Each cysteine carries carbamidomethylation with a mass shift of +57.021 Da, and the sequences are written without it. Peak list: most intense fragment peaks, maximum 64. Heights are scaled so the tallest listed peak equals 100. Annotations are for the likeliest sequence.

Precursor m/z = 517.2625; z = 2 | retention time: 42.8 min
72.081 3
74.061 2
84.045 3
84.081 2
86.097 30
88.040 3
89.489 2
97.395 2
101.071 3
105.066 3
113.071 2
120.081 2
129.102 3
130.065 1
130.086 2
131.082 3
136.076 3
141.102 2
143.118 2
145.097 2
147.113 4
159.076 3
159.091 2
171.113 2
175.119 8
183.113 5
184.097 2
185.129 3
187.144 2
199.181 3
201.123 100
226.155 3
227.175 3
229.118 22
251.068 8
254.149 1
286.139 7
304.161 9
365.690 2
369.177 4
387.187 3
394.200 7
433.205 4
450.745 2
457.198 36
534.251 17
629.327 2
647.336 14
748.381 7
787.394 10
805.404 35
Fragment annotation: Imm-T = 74.06, Imm-E-H2O = 84.05, Imm-L/I = 86.10, a1 = 88.04, int GT-CO = 131.08, int LG-CO = 143.12, int GT = 159.08, int LG = 171.11, y1 = 175.12, a2 = 201.12, b2 = 229.12, b3 = 286.14, y2 = 304.16, y6-H2O++ = 365.69, b4-H2O = 369.18, b4 = 387.19, y7-H2O++ = 394.20, y3 = 433.21, y8-H2O++ = 450.75, y4 = 534.25, y5-H2O = 629.33, y5 = 647.34, y6 = 748.38, y7-H2O = 787.39, y7 = 805.40
Proposed sequence: DLGTLTEER
Probability correct: 0.99
Not ruled out: none
Formula: C42H72N12O18; Calculated monoisotopic mass: 1032.5088 Da; Error: +1.6 ppm; Explained intensity: 75%; Bonds covered: 7 of 8; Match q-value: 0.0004; Source protein: Alpha-actinin (PLOB_00047588, A0ABN8PTB9); Location: 482-490; Precursor neutral mass: 1032.510 Da; Order not shown by the fragments: D1-L2

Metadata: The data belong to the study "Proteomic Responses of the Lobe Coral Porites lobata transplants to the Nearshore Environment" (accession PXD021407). Taxon: Porites lobata. Sample conditions: material: coral fragment; extract: host S9 post-mitochondrial protein fraction, tryptic digest. Enzyme used for proteolysis: trypsin. Fragmentation: HCD; instrument: Q Exactive.